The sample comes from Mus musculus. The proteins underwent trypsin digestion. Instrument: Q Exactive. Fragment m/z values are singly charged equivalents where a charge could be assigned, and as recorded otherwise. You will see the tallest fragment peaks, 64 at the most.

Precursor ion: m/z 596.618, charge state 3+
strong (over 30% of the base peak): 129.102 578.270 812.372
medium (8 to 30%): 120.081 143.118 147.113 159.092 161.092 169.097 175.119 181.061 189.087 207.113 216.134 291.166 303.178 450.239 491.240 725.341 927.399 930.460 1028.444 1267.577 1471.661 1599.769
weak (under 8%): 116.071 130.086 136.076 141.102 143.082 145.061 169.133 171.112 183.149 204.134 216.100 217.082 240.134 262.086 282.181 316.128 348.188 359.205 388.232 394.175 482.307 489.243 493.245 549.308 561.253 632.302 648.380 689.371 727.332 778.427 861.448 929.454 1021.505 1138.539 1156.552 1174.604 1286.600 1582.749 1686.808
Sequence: TSKWEKTDSFSCNVR - very strong, 99%
Modifications: none | Formula: C76H118N22O26S | Monoisotopic mass: 1786.8308 Da | Matched intensity: 53% | Backbone bonds with an ion: 12 of 14 | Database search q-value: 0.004 | Observed mass: 1786.832 Da
What each peak is: 175.119 = y(1) | 388.232 = y(3) | 491.240 = y(4) | 578.270 = y(5) | 725.341 = y(6) | 812.372 = y(7) | 927.399 = y(8) | 1028.444 = y(9) | 1156.552 = y(10) | 1471.661 = y(12) | 1599.769 = y(13) | 1686.808 = y(14) | 189.087 = b(2) | 159.092 = b(3)++ | 632.302 = b(5) | 861.448 = b(7) | 561.253 = y(5)-NH3 | 1138.539 = y(10)-H2O | 1267.577 = y(11)-H2O | 727.332 = y(12)-H2O++ | 1582.749 = y(13)-NH3 | 161.092 = a(2) | 216.134 = int SK | 217.082 = int TD | 316.128 = int WE | 120.081 = F immonium